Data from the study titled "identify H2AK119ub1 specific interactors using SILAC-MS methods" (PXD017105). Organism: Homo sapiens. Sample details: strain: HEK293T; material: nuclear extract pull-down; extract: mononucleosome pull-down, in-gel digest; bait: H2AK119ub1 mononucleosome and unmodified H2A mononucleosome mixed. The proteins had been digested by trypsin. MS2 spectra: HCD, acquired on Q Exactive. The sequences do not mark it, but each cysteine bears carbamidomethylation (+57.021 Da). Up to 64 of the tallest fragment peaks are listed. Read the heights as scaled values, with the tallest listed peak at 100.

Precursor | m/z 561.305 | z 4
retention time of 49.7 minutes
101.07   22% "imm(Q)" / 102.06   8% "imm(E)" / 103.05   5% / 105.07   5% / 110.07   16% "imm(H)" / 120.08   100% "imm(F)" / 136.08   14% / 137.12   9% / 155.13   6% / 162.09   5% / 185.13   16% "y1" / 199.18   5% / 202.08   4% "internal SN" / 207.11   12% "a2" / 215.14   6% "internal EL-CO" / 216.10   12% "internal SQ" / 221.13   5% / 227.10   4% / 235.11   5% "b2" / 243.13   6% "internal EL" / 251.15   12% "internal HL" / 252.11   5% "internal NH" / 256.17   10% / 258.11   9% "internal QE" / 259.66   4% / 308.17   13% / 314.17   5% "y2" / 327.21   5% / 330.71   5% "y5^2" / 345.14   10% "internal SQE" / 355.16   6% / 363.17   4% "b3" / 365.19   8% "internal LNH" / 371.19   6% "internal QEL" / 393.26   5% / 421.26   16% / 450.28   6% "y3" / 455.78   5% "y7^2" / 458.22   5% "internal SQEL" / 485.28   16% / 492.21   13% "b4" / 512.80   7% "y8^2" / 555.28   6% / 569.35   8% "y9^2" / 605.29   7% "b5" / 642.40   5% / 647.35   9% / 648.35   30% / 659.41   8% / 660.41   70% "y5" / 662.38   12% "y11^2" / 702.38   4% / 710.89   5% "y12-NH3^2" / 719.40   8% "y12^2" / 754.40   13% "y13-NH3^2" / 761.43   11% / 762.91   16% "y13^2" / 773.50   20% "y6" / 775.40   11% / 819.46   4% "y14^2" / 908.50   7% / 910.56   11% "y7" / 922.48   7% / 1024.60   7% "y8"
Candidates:
1. FSQELLSNGELNHLPLK[Label:13C(6)15N(2)]ER[Label:13C(6)15N(4)] 99%
Mods: a heavy SILAC label on K17 and a heavy SILAC label on R19; Formula: C86[13C]12H158N22[15N]6O31; Intensity explained: 68%; From protein: Nucleolar transcription factor 1 (UBTF, P17480); Position in protein: 578-596; Protein's organism: Homo sapiens; Observed mass: 2241.191 Da; Stretches of unproven order: F1-S2, G9-E10, P15-L16